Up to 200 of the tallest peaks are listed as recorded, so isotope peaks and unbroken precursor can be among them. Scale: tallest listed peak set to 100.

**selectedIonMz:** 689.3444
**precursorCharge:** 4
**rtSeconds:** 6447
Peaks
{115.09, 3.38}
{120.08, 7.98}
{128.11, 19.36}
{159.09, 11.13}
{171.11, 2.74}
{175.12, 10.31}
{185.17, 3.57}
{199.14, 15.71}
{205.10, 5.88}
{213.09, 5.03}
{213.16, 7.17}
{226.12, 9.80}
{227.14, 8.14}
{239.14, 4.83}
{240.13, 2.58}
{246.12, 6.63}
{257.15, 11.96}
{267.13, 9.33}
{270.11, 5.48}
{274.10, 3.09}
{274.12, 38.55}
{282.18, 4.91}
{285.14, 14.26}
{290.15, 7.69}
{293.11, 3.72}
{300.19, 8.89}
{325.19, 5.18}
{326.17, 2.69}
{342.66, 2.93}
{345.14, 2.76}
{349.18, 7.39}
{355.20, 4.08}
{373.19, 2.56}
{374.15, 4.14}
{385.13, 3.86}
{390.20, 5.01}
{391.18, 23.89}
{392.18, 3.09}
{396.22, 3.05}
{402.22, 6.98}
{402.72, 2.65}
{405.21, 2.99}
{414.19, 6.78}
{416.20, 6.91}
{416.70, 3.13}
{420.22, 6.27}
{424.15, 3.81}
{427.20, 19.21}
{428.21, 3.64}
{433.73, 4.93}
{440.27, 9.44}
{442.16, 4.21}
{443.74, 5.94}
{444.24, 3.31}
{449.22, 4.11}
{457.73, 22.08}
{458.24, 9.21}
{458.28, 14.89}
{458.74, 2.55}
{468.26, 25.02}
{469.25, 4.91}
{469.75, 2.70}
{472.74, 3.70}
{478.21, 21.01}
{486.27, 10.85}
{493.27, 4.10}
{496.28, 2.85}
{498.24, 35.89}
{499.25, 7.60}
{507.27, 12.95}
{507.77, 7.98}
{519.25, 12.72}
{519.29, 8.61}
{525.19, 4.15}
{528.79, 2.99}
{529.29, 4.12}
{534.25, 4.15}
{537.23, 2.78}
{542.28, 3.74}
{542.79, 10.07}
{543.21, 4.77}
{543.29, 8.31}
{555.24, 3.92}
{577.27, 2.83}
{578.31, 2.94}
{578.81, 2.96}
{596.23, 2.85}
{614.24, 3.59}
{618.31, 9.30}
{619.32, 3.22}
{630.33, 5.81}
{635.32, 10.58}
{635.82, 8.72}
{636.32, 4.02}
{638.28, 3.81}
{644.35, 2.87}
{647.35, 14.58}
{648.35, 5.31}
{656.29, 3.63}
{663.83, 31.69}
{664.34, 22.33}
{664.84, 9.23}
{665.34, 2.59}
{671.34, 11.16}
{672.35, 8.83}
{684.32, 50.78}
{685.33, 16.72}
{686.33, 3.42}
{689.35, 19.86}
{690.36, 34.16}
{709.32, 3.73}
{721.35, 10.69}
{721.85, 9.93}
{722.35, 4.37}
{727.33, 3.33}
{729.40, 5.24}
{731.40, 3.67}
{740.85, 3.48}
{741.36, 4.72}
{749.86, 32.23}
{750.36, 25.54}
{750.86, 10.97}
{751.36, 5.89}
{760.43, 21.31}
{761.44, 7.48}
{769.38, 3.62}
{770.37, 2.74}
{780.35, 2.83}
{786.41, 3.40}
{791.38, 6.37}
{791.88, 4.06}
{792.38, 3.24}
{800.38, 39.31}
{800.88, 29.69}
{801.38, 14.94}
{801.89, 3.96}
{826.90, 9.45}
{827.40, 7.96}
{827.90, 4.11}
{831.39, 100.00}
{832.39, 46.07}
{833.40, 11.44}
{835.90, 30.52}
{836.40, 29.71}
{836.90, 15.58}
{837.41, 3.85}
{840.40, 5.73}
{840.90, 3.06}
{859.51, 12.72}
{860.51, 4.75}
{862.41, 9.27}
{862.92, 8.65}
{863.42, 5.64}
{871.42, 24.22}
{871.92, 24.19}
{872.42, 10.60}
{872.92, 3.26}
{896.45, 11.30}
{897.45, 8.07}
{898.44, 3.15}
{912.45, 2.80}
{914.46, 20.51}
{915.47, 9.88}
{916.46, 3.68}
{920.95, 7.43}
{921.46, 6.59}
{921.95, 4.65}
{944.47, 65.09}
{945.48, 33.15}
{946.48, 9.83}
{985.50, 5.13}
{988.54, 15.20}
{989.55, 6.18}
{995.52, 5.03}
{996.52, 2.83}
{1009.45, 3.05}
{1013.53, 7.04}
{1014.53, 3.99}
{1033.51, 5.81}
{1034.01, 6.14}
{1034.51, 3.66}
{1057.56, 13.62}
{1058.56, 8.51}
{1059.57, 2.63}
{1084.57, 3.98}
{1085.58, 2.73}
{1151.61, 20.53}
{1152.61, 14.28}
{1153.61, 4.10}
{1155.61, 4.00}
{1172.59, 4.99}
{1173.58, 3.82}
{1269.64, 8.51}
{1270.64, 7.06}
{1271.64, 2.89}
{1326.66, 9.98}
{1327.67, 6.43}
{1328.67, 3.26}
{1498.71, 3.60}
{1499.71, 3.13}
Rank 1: (+42.01)-LEEKFPQVAATGDGPDIIFWAHDR
Estimated probability: 55%
Lower-ranked matches: n/a
Neutral mass: 2753.348 Da
Interpreted peaks: 120.08 -> imm(F), 128.11 -> a1, 159.09 -> imm(W), 171.11 -> internal VA, 175.12 -> y1, 213.09 -> internal PD, 226.12 -> internal PQ, 257.15 -> a2, 267.13 -> b2-H2O, 270.11 -> internal DGP, 274.10 -> internal TGD, 285.14 -> b2, 290.15 -> y2, 325.19 -> internal PQV, 326.17 -> internal PDI, 342.66 -> y5 2+, 345.14 -> internal ATGD, 373.19 -> internal FPQ, 385.13 -> internal DGPD, 396.22 -> internal PQVA, 405.21 -> internal EKF, 414.19 -> b3, 416.20 -> y6 2+, 416.70 -> y6 2+ M+1, 427.20 -> y3, 428.21 -> y3 M+1, 449.22 -> b7-NH3 2+, 457.73 -> b7 2+, 458.24 -> b7 2+ M+1, 458.74 -> b7 2+ M+2, 472.74 -> y7 2+, 498.24 -> y4, 499.25 -> y4 M+1, 507.27 -> b8 2+, 507.77 -> b8 2+ M+1, 529.29 -> y8 2+, 534.25 -> internal EEKF, 542.28 -> b4, 542.79 -> b9 2+, 543.29 -> b9 2+ M+1, 578.31 -> b10 2+, 578.81 -> b10 2+ M+1, 618.31 -> y22 4+, 635.32 -> y10 2+, 635.82 -> y10 2+ M+1, 636.32 -> y10 2+ M+2, 663.83 -> y11 2+, 664.34 -> y11 2+ M+1, 664.84 -> y11 2+ M+2, 665.34 -> y11 2+ M+3, 671.34 -> b5-H2O, 672.35 -> b5-H2O M+1, 684.32 -> y5, 685.33 -> y5 M+1, 686.33 -> y5 M+2, 721.35 -> y12 2+, 721.85 -> y12 2+ M+1, 722.35 -> y12 2+ M+2, 740.85 -> y13-H2O 2+, 741.36 -> y13-H2O 2+ M+1, 749.86 -> y13 2+, 750.36 -> y13 2+ M+1, 750.86 -> y13 2+ M+2, 751.36 -> y13 2+ M+3, 769.38 -> b6-NH3, 786.41 -> b6, 791.38 -> y14-H2O 2+, 791.88 -> y14-H2O 2+ M+1, 792.38 -> y14-H2O 2+ M+2, 800.38 -> y14 2+, 800.88 -> y14 2+ M+1, 801.38 -> y14 2+ M+2, 801.89 -> y14 2+ M+3, 826.90 -> y15-H2O 2+, 827.40 -> y15-H2O 2+ M+1, 827.90 -> y15-H2O 2+ M+2, 831.39 -> y6, 832.39 -> y6 M+1, 833.40 -> y6 M+2, 835.90 -> y15 2+, 836.40 -> y15 2+ M+1, 836.90 -> y15 2+ M+2, 837.41 -> y15 2+ M+3, 840.40 -> b16-H2O 2+, 840.90 -> b16-H2O 2+ M+1, 862.41 -> y16-H2O 2+, 862.92 -> y16-H2O 2+ M+1, 863.42 -> y16-H2O 2+ M+2, 871.42 -> y16 2+, 871.92 -> y16 2+ M+1, 872.42 -> y16 2+ M+2, 872.92 -> y16 2+ M+3, 896.45 -> b7-H2O, 897.45 -> b7-H2O M+1, 914.46 -> b7, 915.47 -> b7 M+1, 916.46 -> b7 M+2, 920.95 -> y17 2+, 921.46 -> y17 2+ M+1, 921.95 -> y17 2+ M+2, 944.47 -> y7, 945.48 -> y7 M+1, 946.48 -> y7 M+2, 995.52 -> b8-H2O, 996.52 -> b8-H2O M+1, 1013.53 -> b8, 1014.53 -> b8 M+1, 1033.51 -> y19 2+, 1034.01 -> y19 2+ M+1, 1034.51 -> y19 2+ M+2, 1057.56 -> y8, 1058.56 -> y8 M+1, 1059.57 -> y8 M+2, 1084.57 -> b9, 1085.58 -> b9 M+1, 1155.61 -> b10, 1172.59 -> y9, 1173.58 -> y9 M+1, 1269.64 -> y10, 1270.64 -> y10 M+1, 1271.64 -> y10 M+2, 1326.66 -> y11, 1327.67 -> y11 M+1, 1328.67 -> y11 M+2, 1498.71 -> y13, 1499.71 -> y13 M+1

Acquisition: The sample was obtained from Homo sapiens. Conditions of this sample: material: recombinant DNMT3A1 (1-427) in complex with H3Kc36me2 nucleosomes; treatment: EDC/sulfo-NHS cross-linking; extract: gel bands above DNMT3A1 1-427, tryptic digest. Proteolysis was carried out with trypsin. The instrument in this experiment was Orbitrap Fusion Lumos.